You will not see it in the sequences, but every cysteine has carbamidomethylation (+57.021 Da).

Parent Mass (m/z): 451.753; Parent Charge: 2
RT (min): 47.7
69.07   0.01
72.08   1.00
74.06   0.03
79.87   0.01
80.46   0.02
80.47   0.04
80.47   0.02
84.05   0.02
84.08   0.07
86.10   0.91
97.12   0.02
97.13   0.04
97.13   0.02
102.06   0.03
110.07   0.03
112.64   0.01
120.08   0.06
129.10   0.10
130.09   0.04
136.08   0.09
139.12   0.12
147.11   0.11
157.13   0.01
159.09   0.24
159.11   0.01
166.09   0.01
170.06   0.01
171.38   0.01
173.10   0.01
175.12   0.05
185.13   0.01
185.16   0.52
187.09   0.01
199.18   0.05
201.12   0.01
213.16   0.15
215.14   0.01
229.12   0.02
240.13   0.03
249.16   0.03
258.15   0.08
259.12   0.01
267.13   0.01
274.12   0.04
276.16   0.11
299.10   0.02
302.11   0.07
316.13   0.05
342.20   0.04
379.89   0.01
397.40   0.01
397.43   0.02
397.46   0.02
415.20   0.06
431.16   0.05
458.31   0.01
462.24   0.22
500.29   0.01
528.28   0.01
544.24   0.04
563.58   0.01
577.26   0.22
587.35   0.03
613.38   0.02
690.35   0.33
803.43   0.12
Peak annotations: 147.11 is y1 +K, 276.16 is y2 +E, 462.24 is y3 +W, 577.26 is y4 +D, 690.35 is y5 +I, 803.43 is y6 +L, 213.16 is b2 +VL, 129.10 is y1-H2O, 130.09 is y1-NH3, 258.15 is y2-H2O, 185.16 is a2, 201.12 is ID-CO internal, 229.12 is ID internal, 274.12 is DW-CO internal, 302.11 is DW internal, 316.13 is WE internal, 342.20 is LID internal, 415.20 is IDW internal, 431.16 is DWE internal, 528.28 is LIDW internal, 544.24 is IDWE internal, 72.08 is imm(V), 84.05 is imm(E-H2O), 84.08 is imm(K-NH3), 86.10 is imm(L/I), 102.06 is imm(E), 159.09 is imm(W)
Likeliest peptide: VLIDWEK (prob. 0.99)
Modified residues: none
Calculated monoisotopic mass: 901.4909 Da
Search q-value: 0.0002
Precursor neutral mass: 901.491 Da

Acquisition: The sample derives from Schistosoma mansoni. Sample conditions: material: esophageal fragment; time: adult, 45 days after mouse infection. Protease used: trypsin.